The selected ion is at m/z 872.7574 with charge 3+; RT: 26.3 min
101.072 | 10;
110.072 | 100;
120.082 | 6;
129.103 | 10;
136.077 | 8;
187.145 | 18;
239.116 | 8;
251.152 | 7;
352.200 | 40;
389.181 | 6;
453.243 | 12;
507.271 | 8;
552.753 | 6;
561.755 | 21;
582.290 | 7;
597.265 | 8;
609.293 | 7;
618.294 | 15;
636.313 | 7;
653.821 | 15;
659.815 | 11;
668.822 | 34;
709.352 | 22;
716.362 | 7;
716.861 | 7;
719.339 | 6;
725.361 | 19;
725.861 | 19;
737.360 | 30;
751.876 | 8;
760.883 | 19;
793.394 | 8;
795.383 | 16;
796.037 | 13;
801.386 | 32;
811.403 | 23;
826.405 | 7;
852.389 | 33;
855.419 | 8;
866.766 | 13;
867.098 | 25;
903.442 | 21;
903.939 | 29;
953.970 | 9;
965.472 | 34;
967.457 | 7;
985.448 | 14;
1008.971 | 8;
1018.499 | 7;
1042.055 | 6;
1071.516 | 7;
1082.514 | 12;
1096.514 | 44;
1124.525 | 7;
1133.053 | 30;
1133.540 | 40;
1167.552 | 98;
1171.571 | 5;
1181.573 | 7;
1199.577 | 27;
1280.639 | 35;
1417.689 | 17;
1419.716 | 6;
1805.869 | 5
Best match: TLHTEQTPYQHLAMIDTEQFGR
Confidence: confident
Mods: none
Molecular formula: C114H174N32O37S
Monoisotopic mass: 2615.2438 Da
Error: +2.5 ppm
Cleavages seen: 16 of 21
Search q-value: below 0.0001
From protein: Polyamine aminopropyltransferase (speE, A0A8S0W6K7)
Species: Acididesulfobacillus acetoxydans
Residues whose order the peaks leave open: T1-L2, P8-Y9, Q19-R22
Ions assigned:
m/z 101.072: immonium Q
m/z 110.072: immonium H
m/z 120.082: immonium F
m/z 136.077: immonium Y
m/z 187.145: a2
m/z 239.116: internal HT
m/z 251.152: internal LH
m/z 352.200: b3
m/z 389.181: internal PYQ
m/z 453.243: b4
m/z 507.271: y4
m/z 582.290: b5
m/z 618.294: y5-H2O
m/z 636.313: y5
m/z 659.815: b11-H2O(2+)
m/z 668.822: b11(2+)
m/z 709.352: y12(2+)
m/z 716.362: b12-H2O(2+)
m/z 716.861: b12-H2O(2+)+i
m/z 725.361: b12(2+)
m/z 725.861: b12(2+)+i
m/z 737.360: y6
m/z 751.876: b13-H2O(2+)
m/z 760.883: b13(2+)
m/z 793.394: b7-H2O
m/z 801.386: y20(3+)
m/z 811.403: b7
m/z 826.405: b14(2+)
m/z 852.389: y7
m/z 866.766: parent-H2O(3+)
m/z 867.098: parent-H2O(3+)+i
m/z 903.442: y15(2+)
m/z 903.939: y15(2+)+i
m/z 953.970: y16(2+)
m/z 965.472: y8
m/z 1071.516: b9
m/z 1082.514: y18(2+)
m/z 1096.514: y9
m/z 1124.525: y19-NH3(2+)
m/z 1133.053: y19(2+)
m/z 1167.552: y10
m/z 1181.573: b10-H2O
m/z 1199.577: b10
m/z 1280.639: y11
m/z 1417.689: y12
m/z 1805.869: y15

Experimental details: The biological source of the sample is Acididesulfobacillus acetoxydans. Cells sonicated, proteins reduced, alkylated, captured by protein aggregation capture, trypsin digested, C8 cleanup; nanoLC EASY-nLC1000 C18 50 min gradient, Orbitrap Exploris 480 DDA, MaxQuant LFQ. Sample conditions: strain: DSM 29876; material: cells; medium: anoxic basal medium with glycerol and yeast extract; time: mid-exponential phase; treatment: nitrate as electron acceptor (20 mM nitrate). Digestion enzyme: trypsin. MS2 spectra: HCD, acquired on Orbitrap Exploris 480.